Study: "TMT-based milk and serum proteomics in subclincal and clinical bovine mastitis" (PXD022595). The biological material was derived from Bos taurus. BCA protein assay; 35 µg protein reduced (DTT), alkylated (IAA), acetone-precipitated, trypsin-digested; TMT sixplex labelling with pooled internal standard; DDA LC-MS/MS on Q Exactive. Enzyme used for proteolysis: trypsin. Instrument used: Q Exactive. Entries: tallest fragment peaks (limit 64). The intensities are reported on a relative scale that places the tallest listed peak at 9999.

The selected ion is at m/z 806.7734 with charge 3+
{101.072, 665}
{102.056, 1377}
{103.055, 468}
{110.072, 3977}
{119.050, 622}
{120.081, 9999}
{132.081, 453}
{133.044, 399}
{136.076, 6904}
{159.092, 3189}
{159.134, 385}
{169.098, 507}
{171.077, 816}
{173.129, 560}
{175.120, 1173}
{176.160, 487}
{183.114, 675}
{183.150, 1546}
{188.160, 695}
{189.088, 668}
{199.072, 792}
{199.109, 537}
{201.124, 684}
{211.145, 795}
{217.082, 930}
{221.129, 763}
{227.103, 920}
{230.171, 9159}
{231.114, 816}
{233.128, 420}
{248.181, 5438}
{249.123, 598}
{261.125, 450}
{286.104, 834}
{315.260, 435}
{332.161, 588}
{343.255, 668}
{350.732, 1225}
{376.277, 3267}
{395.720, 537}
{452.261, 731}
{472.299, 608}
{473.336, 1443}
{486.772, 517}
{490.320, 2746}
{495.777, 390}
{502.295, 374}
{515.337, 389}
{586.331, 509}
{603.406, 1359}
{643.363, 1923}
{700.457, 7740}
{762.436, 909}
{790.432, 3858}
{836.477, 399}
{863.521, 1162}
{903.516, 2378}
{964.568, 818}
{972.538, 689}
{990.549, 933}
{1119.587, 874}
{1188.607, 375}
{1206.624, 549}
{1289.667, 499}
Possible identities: {"(+229.16)-IENGFLSESTFTYPLNK(+229.16)": "99%"}
Calculated monoisotopic mass: 2417.2884 Da; Precursor error: +4.1 ppm; Species: Bos taurus; Residues whose order the peaks leave open: N3-G4, T10-F11
Fragment matches:
{101.072, 665} "none"
{102.056, 1377} "imm. E"
{103.055, 468} "none"
{110.072, 3977} "none"
{119.050, 622} "none"
{120.081, 9999} "imm. F"
{132.081, 453} "none"
{133.044, 399} "none"
{136.076, 6904} "imm. Y"
{159.092, 3189} "none"
{159.134, 385} "none"
{169.098, 507} "none"
{171.077, 816} "internal-ST-H2O"
{173.129, 560} "internal-LS-CO"
{175.120, 1173} "none"
{176.160, 487} "none"
{183.114, 675} "internal-LS-H2O"
{183.150, 1546} "internal-PL-CO"
{188.160, 695} "none"
{189.088, 668} "internal-ST"
{199.072, 792} "internal-SE-H2O"
{199.109, 537} "none"
{201.124, 684} "internal-LS"
{211.145, 795} "internal-PL"
{217.082, 930} "internal-SE"
{221.129, 763} "internal-TF-CO"
{227.103, 920} "none"
{230.171, 9159} "tag ion"
{231.114, 816} "internal-TF-H2O"
{233.128, 420} "internal-YP-CO"
{248.181, 5438} "none"
{249.123, 598} "internal-TF"
{261.125, 450} "internal-YP"
{286.104, 834} "none"
{315.260, 435} "a1"
{332.161, 588} "none"
{343.255, 668} "b1"
{350.732, 1225} "y4^2"
{376.277, 3267} "y1"
{395.720, 537} "none"
{452.261, 731} "none"
{472.299, 608} "b2"
{473.336, 1443} "none"
{486.772, 517} "none"
{490.320, 2746} "y2"
{495.777, 390} "none"
{502.295, 374} "none"
{515.337, 389} "none"
{586.331, 509} "none"
{603.406, 1359} "y3"
{643.363, 1923} "b4"
{700.457, 7740} "y4"
{762.436, 909} "a5"
{790.432, 3858} "b5"
{836.477, 399} "none"
{863.521, 1162} "y5"
{903.516, 2378} "b6"
{964.568, 818} "y6"
{972.538, 689} "b7-H2O"
{990.549, 933} "b7"
{1119.587, 874} "b8"
{1188.607, 375} "b9-H2O"
{1206.624, 549} "b9"
{1289.667, 499} "b10-H2O"